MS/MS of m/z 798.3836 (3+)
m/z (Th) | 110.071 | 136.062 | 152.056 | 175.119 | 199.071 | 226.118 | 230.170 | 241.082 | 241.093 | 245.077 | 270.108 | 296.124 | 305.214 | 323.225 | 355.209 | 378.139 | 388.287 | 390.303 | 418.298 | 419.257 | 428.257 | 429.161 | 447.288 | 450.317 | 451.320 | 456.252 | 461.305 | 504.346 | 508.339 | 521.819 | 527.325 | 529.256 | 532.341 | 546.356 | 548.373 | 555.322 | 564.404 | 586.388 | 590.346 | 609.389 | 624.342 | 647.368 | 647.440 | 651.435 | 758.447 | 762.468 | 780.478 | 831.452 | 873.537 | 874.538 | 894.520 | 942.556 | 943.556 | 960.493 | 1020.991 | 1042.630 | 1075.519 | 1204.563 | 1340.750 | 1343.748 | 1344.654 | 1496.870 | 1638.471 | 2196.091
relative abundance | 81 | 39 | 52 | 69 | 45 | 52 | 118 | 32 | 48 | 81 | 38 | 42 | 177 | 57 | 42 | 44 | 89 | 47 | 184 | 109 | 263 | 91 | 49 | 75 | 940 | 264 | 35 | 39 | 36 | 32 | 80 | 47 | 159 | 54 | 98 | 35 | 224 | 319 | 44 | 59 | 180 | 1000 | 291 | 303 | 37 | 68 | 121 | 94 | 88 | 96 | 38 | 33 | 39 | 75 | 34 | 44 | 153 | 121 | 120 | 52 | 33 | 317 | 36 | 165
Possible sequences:
1) [+304.2071]-NLDPSEDEAS[+79.9663]GNESIK[+304.2071], 99%
Formula: C84[13C]14H160N21[15N]4O41P
Monoisotopic mass: 2392.1292 Da
Intensity explained: 48%
Bonds covered: 12 of 15
Neutral mass: 2392.129 Da
Order taken from the database: P4-S5, A9-G11
Matched peaks:
ion	m/z
int ED	245.077
tag ion	305.214
b1+	419.257
int DPSE	429.161
y1+	451.320
a2+	504.346
b2+	532.341
y2+	564.404
b3+	647.368
y3+	651.435
y4-H2O+	762.468
y4+	780.478
b5+	831.452
y5+	894.520
b6+	960.493
b7+	1075.519
b8+	1204.563

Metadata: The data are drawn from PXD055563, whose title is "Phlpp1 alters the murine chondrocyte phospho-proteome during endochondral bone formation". Sample from Mus musculus. Sample conditions: material: chondrocytes; extract: phosphopeptide enriched (Fe-NTA); fraction: 10. The proteins were cleaved with trypsin. The instrument in this experiment was Orbitrap Fusion Lumos.